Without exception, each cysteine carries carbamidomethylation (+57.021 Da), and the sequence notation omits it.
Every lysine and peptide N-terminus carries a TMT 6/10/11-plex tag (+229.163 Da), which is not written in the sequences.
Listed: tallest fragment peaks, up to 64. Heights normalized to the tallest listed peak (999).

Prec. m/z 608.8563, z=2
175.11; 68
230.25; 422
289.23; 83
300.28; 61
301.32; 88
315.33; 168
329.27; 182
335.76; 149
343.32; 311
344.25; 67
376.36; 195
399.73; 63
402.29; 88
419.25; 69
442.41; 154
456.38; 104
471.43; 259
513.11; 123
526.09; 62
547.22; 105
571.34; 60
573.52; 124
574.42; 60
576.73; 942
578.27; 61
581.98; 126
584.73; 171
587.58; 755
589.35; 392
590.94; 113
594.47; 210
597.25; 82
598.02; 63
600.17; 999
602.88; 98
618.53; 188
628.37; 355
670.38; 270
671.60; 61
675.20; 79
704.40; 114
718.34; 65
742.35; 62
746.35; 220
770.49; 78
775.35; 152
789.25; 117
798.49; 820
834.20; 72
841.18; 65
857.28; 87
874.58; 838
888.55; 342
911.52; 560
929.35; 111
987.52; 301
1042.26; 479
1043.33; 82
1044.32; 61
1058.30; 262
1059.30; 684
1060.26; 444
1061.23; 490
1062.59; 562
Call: LQQAQLMR [0.90]
Modified residues: only the fixed ones; Formula: C49[13C]4H94N15[15N]O14S; Mass error: +1.6 ppm; Intensity explained: 34%; Bond coverage: 7 of 7
Peak labels: y1+ at 175.11, y2-NH3+ at 289.23, a1+ at 315.33, b1+ at 343.32, y3-NH3+ at 402.29, y3+ at 419.25, b2+ at 471.43, y4+ at 547.22, a3+ at 571.34, p-H2O++ at 600.17, y5+ at 618.53, b4+ at 670.38, y6+ at 746.35, a5+ at 770.49, b5+ at 798.49, y7+ at 874.58, b6+ at 911.52

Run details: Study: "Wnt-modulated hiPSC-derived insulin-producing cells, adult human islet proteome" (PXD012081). organism=Homo sapiens. Experimental condition: run type: fraction series; material: hiPSC-derived pancreatic endocrine cells and adult pancreatic islets (mixed in TMT pool); extract: basic pH reversed-phase peptide fraction. Digestion: trypsin. Tandem mass spectra were obtained on Orbitrap Fusion by means of CID fragmentation. MS2 resolution: low (0.5 m/z tolerance).